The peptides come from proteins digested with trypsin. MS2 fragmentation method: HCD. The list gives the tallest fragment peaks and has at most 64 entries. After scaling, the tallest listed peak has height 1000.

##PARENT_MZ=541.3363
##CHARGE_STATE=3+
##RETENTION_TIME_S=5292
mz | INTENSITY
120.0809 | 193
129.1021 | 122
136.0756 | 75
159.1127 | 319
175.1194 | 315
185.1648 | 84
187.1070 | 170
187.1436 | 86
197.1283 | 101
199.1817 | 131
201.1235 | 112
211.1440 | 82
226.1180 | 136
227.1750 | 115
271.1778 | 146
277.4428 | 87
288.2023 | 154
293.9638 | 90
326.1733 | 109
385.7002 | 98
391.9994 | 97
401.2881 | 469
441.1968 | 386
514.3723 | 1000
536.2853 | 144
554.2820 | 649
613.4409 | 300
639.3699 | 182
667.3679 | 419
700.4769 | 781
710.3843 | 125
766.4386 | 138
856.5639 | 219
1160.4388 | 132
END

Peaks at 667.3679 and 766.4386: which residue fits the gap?
Gap: 99.0707 | Match: valine (V) | Residue mass: 99.0684

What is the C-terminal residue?
R = arginine.

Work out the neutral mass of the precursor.
1620.987 Da. Working: subtract the proton mass 1.00728 from the m/z, then multiply by 3.

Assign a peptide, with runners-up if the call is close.
IPVEDIVGVSVLLLR
Match confidence: near certain

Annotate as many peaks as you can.
* 175.1194 = y1
* 288.2023 = y2
* 401.2881 = y3
* 514.3723 = y4
* 613.4409 = y5
* 700.4769 = y6
* 856.5639 = y8
* 211.1440 = b2
* 554.2820 = b5
* 667.3679 = b6
* 766.4386 = b7
* 271.1778 = y2-NH3
* 639.3699 = a6
* 159.1127 = internal-VS-CO
* 187.1070 = internal-VS
* 197.1283 = internal-PV
* 199.1817 = internal-LL-CO
* 227.1750 = internal-LL
* 326.1733 = internal-PVE
* 441.1968 = internal-PVED

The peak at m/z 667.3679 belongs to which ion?
That peak, m/z 667.3679, is b6: the first 6 residues (IPVEDI), charge 1+.